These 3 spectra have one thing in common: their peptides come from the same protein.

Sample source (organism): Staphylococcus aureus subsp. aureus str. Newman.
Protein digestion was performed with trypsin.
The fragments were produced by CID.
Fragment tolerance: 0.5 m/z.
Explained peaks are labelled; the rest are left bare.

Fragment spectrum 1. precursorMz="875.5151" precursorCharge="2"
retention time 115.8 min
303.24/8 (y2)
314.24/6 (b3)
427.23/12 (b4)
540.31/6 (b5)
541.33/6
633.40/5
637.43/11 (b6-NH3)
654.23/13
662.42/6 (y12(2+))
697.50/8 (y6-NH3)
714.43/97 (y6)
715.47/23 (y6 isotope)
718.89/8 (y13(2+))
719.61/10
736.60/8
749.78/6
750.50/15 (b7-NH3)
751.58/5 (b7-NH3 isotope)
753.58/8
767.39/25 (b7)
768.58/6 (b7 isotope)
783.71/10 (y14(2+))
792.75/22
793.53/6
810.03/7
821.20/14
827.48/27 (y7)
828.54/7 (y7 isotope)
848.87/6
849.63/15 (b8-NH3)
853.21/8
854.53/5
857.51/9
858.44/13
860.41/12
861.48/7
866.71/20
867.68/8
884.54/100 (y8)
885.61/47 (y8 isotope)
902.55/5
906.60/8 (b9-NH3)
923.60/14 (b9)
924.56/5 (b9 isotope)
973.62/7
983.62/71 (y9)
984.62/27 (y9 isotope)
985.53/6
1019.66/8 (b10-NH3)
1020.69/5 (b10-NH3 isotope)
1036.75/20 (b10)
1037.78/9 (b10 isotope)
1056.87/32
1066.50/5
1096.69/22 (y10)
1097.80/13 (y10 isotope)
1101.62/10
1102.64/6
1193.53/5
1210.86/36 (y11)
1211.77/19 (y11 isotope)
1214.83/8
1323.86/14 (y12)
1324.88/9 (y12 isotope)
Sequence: ALEILNLVGLPNAEKR
Posterior probability: 99%

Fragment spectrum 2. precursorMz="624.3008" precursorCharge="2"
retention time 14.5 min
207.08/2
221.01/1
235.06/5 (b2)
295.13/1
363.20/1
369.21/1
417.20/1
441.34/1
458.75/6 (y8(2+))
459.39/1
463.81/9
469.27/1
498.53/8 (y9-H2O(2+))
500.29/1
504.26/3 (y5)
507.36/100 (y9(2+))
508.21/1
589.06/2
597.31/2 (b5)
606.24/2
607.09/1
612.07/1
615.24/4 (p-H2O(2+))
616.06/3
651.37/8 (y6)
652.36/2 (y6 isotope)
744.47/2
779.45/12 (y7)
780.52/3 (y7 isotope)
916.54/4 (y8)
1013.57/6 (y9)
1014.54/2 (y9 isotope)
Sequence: AYPHQFSGGQR
Posterior probability: 99%

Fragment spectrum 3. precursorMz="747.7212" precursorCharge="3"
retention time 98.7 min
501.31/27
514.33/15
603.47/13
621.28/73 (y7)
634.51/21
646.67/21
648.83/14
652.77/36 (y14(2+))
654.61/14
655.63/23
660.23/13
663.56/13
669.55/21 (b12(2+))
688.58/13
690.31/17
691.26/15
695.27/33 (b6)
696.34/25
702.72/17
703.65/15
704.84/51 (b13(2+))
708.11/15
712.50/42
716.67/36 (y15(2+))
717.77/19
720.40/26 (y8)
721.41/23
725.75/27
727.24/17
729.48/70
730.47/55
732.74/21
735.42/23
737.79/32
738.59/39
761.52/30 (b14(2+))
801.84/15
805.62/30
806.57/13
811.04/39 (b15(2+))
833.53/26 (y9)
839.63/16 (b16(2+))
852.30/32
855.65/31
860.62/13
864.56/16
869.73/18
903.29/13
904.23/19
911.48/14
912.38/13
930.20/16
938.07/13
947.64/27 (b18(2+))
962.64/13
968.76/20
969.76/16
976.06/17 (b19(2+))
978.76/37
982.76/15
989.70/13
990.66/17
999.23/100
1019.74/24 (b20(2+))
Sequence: GVDFYLNKGETLAIVGESGSGK
Posterior probability: 99%

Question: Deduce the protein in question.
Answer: Oligopeptide transport ATP-binding protein (oppD, A0A0H3K7U1).

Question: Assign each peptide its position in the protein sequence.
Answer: GVDFYLNKGETLAIVGESGSGK (27-48), ALEILNLVGLPNAEKR (134-149), AYPHQFSGGQR (152-162).

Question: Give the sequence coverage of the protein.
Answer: Residue count: 49 covered of 360 total (14%).